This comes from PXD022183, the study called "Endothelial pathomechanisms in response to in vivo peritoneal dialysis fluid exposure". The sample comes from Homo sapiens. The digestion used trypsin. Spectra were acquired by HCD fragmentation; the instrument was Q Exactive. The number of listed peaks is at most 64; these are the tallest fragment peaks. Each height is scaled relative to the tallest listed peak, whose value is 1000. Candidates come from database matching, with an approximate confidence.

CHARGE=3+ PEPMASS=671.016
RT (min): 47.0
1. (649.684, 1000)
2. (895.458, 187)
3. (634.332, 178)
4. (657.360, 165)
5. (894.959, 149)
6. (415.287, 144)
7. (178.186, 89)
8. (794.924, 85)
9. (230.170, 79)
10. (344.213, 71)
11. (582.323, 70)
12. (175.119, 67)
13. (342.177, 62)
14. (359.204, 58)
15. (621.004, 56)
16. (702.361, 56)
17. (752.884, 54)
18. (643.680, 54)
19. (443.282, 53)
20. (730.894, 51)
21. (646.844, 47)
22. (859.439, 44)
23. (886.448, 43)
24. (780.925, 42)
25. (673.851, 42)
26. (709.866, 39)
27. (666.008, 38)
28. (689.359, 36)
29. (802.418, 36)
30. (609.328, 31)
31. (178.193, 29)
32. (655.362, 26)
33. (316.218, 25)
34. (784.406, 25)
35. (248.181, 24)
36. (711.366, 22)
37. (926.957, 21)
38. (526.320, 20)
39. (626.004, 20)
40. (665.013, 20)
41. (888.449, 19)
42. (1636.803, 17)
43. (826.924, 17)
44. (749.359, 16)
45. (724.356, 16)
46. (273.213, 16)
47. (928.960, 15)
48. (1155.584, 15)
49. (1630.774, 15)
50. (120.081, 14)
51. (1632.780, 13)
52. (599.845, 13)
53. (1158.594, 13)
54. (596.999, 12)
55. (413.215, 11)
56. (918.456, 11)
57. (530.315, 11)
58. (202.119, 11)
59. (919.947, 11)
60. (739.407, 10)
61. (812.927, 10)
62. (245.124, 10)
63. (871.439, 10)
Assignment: [+229.1629]-NVM[+15.9949]EEGK[+229.1629]DFQPSR (high, 99%)
Chemical formula: C80[13C]8H141N21[15N]2O28S
Theoretical neutral mass: 2010.0246 Da
Bond coverage: 9 of 12
Protein match: Coatomer subunit beta' (COPB2, P35606)
Measured neutral mass: 2010.026 Da
Order taken from the database: G6-K7, F9-Q10, P11-S12
Peaks accounted for: 175.119 [y1] | 359.204 [y3] | 634.332 [y5] | 749.359 [y6] | 582.323 [y8²⁺] | 646.844 [y9²⁺] | 711.366 [y10²⁺] | 344.213 [b1] | 443.282 [b2] | 689.359 [b8²⁺] | 826.924 [b10²⁺] | 245.124 [y2-NH3] | 342.177 [y3-NH3] | 702.361 [y10-H2O²⁺] | 526.320 [b3-CH4SO] | 655.362 [b4-CH4SO] | 784.406 [b5-CH4SO] | 316.218 [a1] | 415.287 [a2] | 649.684 [p-CH4SO³⁺] | 665.013 [p-H2O³⁺] | 530.315 [internal GK[+229.1629]D] | 120.081 [F immonium] | 230.170 [cleaved tag]